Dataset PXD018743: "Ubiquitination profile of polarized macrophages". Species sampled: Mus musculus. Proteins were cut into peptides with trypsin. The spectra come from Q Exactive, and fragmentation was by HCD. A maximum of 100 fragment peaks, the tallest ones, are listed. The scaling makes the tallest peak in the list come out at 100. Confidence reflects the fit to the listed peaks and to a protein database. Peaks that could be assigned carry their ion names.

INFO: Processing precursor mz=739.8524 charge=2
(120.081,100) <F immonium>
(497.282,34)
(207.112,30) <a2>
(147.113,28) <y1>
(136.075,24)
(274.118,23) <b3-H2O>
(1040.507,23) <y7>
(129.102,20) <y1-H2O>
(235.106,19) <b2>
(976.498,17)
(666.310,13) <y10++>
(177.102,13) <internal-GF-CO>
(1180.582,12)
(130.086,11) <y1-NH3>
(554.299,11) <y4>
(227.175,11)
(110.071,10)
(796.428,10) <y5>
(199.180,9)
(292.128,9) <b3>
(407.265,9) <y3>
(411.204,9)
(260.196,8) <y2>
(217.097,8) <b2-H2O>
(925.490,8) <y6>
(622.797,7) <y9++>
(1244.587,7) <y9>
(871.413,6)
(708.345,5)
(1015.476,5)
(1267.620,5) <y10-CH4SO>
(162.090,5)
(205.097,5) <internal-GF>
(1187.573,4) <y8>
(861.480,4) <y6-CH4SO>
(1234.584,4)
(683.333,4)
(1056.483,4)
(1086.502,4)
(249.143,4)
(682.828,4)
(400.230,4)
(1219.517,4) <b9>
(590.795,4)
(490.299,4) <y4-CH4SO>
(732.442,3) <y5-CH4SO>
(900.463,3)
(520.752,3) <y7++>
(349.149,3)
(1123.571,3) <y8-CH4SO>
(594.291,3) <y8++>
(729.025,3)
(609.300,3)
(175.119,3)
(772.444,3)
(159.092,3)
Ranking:
1. FSGFDEK(gg)M(ox)FLK: high
Modifications: a diglycine remnant of ubiquitin on K7 and oxidation on M8; Chemical formula: C68H99N15O20S; Matched intensity: 66%; Bond coverage: 10 of 10; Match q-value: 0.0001; Protein match: S-adenosylmethionine-dependent nucleotide dehydratase RSAD2 (Rsad2, Q8CBB9); Protein positions: 336-346